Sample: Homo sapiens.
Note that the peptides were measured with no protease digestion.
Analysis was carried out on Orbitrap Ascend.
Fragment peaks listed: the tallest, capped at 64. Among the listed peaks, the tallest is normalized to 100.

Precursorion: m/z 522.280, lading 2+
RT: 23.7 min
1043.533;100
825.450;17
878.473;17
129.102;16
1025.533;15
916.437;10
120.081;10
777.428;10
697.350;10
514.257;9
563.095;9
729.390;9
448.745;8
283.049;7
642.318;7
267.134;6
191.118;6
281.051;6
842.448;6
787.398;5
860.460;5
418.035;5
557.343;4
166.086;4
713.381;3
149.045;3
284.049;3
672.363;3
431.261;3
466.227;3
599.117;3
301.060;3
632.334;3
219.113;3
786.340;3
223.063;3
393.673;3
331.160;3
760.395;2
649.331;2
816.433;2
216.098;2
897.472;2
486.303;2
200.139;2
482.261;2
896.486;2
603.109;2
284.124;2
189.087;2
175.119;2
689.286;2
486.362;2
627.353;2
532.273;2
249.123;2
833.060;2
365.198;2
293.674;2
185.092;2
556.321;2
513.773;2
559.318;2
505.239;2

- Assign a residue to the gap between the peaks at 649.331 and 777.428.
  Spacing 128.097 -> lysine (K), residue mass 128.095.

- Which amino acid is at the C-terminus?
  F = phenylalanine.

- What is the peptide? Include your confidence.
  * FAKSQSKTF - confident

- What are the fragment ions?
  825.45 -> y7 | 878.47 -> b8 | 120.08 -> imm(F) | 777.43 -> b7 | 697.35 -> y6 | 448.75 -> y8^2 | 267.13 -> y2 | 191.12 -> a2 | 860.46 -> b8-18 | 166.09 -> y1 | 219.11 -> b2 | 760.40 -> b7-17 | 649.33 -> b6 | 482.26 -> y4 | 896.49 -> y8 | 249.12 -> y2-18

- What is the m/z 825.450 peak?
  What appears at m/z 825.450 is y7, namely the last 7 residues (KSQSKTF), charge 1+.